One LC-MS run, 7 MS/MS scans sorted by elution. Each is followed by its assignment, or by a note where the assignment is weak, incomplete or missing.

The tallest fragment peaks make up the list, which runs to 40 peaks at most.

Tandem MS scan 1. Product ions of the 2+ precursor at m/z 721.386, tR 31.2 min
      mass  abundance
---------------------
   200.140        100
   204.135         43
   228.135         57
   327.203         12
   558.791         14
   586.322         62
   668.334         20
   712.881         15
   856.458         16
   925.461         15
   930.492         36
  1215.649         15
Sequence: [Carbamidomethyl]-GIVNATKDPDAVGK
Confidence: 35%
Competing matches: -
Annotation:
204.135 → y2
586.322 → y6
930.492 → y9
228.135 → b2
327.203 → b3
856.458 → b8
200.140 → a2
712.881 → parent-17^2+

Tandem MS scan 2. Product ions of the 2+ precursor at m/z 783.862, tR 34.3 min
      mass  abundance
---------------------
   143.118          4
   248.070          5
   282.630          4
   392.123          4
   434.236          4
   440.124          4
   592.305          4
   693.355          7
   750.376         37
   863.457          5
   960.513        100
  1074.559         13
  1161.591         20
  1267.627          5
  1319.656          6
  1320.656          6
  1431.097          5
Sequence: SC[Carbamidomethyl]SASNPLGTASSTAR
Confidence: 99%
Competing matches: -
Elemental formula: C60H103N21O26S
Species: Mus musculus
Annotation:
434.236 → y4
592.305 → y6
693.355 → y7
750.376 → y8
863.457 → y9
960.513 → y10
1074.559 → y11
1161.591 → y12
1319.656 → y14
248.070 → b2
1320.656 → y14 13C

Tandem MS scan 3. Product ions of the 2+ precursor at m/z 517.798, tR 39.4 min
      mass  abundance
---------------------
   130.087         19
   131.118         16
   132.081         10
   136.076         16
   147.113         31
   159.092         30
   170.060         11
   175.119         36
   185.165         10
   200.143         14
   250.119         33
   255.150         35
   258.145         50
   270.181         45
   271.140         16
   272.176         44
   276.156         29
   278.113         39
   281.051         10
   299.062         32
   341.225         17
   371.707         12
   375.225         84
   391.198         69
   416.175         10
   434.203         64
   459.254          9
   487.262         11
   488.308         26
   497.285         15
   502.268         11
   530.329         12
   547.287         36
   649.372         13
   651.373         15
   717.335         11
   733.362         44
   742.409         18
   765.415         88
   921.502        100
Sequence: IK[Formyl]NYIVEK
Confidence: 90%
Competing matches: -
Elemental formula: C48H79N11O14
Annotation:
147.113 → y1
276.156 → y2
375.225 → y3
488.308 → y4
651.373 → y5
765.415 → y6
921.502 → y7
270.181 → b2
547.287 → b4
130.087 → y1-17
258.145 → y2-18
742.409 → b6-17
371.707 → b6-17^2+
250.119 → internal NY-28
271.140 → internal K[Formyl]N
278.113 → internal NY
391.198 → internal NYI
434.203 → internal K[Formyl]NY
136.076 → imm Y

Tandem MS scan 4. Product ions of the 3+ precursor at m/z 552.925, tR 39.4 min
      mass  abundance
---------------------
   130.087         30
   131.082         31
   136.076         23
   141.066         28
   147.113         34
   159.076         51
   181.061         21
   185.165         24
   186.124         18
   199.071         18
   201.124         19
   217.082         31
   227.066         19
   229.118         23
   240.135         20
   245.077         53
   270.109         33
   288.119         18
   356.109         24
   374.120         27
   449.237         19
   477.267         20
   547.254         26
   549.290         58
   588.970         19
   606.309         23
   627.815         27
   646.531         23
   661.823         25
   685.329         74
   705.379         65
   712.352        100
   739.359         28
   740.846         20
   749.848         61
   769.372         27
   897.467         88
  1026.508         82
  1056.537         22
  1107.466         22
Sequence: GTEDEVEK[Carbamidomethyl]YSESVK
Confidence: 55%
Competing matches: GTEDEVEKYSE[Carbamidomethyl]SVK, 20%
Same sequence; the site is what is uncertain.
Annotation (top candidate):
147.113 → y1
549.290 → y5
712.352 → y6
897.467 → y7
449.237 → y7^2+
1026.508 → y8
627.815 → y10^2+
685.329 → y11^2+
749.848 → y12^2+
159.076 → b2
288.119 → b3
130.087 → y1-17
740.846 → y12-18^2+
141.066 → b2-18
270.109 → b3-18
131.082 → a2
547.254 → parent-17^3+
199.071 → internal SE-18
201.124 → internal EV-28
217.082 → internal SE
227.066 → internal ED-18
229.118 → internal EV
245.077 → internal ED
356.109 → internal EDE-18
374.120 → internal EDE
136.076 → imm Y

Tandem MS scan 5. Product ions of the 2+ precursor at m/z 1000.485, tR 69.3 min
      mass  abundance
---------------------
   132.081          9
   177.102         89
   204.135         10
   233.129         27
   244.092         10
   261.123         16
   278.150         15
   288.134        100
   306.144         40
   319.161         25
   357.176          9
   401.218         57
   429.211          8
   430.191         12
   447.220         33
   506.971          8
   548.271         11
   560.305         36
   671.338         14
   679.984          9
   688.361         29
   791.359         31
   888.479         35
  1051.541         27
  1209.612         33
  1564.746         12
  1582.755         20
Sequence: [Carbamidomethyl]-FTIENEGTYTVQIQDGK
Confidence: 75%
Competing matches: -
Annotation:
204.135 → y2
319.161 → y3
447.220 → y4
560.305 → y5
688.361 → y6
888.479 → y8
1051.541 → y9
1209.612 → y11
306.144 → b2
548.271 → b4
791.359 → b6
429.211 → y4-18
430.191 → y4-17
671.338 → y6-17
288.134 → b2-18
401.218 → b3-18
177.102 → a1
278.150 → a2
244.092 → internal EN
357.176 → internal IEN

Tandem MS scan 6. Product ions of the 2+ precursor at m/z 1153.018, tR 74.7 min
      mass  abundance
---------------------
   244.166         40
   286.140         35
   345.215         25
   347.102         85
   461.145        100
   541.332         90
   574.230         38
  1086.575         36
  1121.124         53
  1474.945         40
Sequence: [Carbamidomethyl]-C[Carbamidomethyl]ENLGGESEWSEISEPVTPK
Confidence: 40%
Competing matches: -
Annotation:
244.166 → y2
345.215 → y3
541.332 → y5
1086.575 → y10
347.102 → b2
461.145 → b3
574.230 → b4

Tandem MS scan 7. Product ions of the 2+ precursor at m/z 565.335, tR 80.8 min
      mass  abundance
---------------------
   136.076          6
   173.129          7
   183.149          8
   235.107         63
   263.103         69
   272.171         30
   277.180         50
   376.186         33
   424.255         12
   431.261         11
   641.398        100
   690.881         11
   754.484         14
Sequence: DFLIPIGK[Formyl]AK
Confidence: 40%
Competing matches: -
Annotation:
431.261 → y4
641.398 → y6
754.484 → y7
263.103 → b2
376.186 → b3
235.107 → a2
424.255 → internal PIGK[Formyl]

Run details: The sample is from Mus musculus. Sample details: material: soleus muscle fiber sarcoplasm, laser-microdissected; extract: tryptic digest. The protease used was trypsin. The peptides were measured on Q Exactive.